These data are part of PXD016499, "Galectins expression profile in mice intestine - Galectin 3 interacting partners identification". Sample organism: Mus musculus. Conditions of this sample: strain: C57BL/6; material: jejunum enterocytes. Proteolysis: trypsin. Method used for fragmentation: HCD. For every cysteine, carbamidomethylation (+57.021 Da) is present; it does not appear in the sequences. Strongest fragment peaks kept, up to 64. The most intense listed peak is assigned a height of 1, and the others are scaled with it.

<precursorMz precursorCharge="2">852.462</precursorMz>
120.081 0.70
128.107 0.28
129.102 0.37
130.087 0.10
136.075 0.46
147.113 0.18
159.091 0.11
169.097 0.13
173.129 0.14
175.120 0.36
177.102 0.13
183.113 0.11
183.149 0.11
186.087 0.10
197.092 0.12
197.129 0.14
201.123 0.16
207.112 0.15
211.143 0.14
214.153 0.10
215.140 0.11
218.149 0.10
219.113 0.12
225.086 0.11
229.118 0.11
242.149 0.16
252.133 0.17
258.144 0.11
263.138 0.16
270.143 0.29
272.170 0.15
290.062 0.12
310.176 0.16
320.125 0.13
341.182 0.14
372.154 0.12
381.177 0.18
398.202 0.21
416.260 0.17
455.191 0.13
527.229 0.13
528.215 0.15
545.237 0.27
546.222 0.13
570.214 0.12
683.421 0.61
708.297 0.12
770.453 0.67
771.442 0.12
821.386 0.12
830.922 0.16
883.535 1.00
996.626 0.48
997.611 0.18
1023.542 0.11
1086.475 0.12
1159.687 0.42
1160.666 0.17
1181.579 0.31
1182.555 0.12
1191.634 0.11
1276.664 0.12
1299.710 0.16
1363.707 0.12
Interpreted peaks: 175.120 (y_1), 416.260 (y_3), 683.421 (y_6), 770.453 (y_7), 883.535 (y_8), 996.626 (y_9), 1159.687 (y_10), 270.143 (b_2), 341.182 (b_3), 398.202 (b_4), 545.237 (b_5), 708.297 (b_6), 821.386 (b_7), 252.133 (b_2-H2O), 381.177 (b_4-NH3), 527.229 (b_5-H2O), 528.215 (b_5-NH3), 128.107 (a_1), 242.149 (a_2), 169.097 (PA internal), 173.129 (LS-CO internal), 183.113 (LS-H2O internal), 186.087 (NA internal), 201.123 (LS internal), 136.075 (imm(Y))
Putative peptide: [Acetyl]-INAGM[Oxidation]YILSPAVLQR - 85%
Elemental formula: C76H126N20O22S
Calculated monoisotopic mass: 1702.9076 Da
Explained intensity: 54%
Backbone bonds with an ion: 10 of 14
Protein match: Mannose-1-phosphate guanylyltransferase catalytic subunit beta (Gmppb, Q8BTZ7)
Location: 171-185
Neutral mass: 1702.909 Da
Residues whose order the peaks leave open: I1-N2, P10-V12, L13-Q14